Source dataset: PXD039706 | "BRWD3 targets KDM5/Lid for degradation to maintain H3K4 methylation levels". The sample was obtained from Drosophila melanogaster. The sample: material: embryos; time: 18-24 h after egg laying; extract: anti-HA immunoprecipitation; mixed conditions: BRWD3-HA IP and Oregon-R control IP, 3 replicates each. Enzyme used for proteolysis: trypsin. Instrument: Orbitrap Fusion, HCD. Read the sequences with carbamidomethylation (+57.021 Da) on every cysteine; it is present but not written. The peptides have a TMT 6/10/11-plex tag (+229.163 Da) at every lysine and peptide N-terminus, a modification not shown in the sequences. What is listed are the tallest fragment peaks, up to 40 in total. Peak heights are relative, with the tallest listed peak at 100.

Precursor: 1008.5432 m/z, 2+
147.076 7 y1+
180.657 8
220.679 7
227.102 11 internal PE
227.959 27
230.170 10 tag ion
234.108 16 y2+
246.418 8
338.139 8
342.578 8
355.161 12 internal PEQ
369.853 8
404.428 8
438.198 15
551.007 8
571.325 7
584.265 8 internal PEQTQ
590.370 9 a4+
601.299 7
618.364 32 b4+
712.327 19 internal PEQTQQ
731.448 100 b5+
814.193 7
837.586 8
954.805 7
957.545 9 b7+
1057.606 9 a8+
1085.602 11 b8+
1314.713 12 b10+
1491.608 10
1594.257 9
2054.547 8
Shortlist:
1. STSLLPEQTQQVAAVSQ | 90%
Modifications: only the fixed ones
Calculated monoisotopic mass: 2015.0738 Da
Matched intensity: 61%
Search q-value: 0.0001
Protein's organism: Drosophila melanogaster
Order not shown by the fragments: S1-L4, P6-E7, T9-Q10, Q11-V15